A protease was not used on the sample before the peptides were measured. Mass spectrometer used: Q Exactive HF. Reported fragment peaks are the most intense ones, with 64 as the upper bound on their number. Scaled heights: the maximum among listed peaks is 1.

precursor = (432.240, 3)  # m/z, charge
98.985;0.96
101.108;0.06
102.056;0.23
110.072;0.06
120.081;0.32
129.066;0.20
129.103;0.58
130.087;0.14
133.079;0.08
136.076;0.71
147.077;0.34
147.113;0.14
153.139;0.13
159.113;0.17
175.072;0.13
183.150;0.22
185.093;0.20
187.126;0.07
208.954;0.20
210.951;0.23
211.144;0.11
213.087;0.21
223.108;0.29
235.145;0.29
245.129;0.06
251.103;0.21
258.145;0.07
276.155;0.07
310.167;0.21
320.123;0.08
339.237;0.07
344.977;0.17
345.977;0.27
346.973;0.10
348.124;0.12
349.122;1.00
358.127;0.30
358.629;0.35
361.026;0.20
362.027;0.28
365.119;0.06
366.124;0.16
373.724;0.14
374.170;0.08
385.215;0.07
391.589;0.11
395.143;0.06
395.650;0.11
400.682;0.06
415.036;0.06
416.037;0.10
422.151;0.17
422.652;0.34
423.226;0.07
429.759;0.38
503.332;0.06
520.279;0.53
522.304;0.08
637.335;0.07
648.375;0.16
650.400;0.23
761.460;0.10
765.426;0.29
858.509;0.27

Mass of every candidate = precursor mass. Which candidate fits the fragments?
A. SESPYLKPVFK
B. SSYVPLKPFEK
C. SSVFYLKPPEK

B, SSYVPLKPFEK. b and y ions matched: 1 for A, 9 for B and 3 for C.

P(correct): 99%
Annotation:
mz,ion
101.108,Imm-K
102.056,Imm-E
120.081,Imm-F
129.103,y1-H2O
130.087,y1-NH3
136.076,Imm-Y
147.077,a2
147.113,y1
175.072,b2
258.145,y2-H2O
276.155,y2
320.123,b3-H2O
339.237,int(PLK)
374.170,int(PFE)
423.226,y3
429.759,y7++
520.279,y4
648.375,y5
761.460,y6
858.509,y7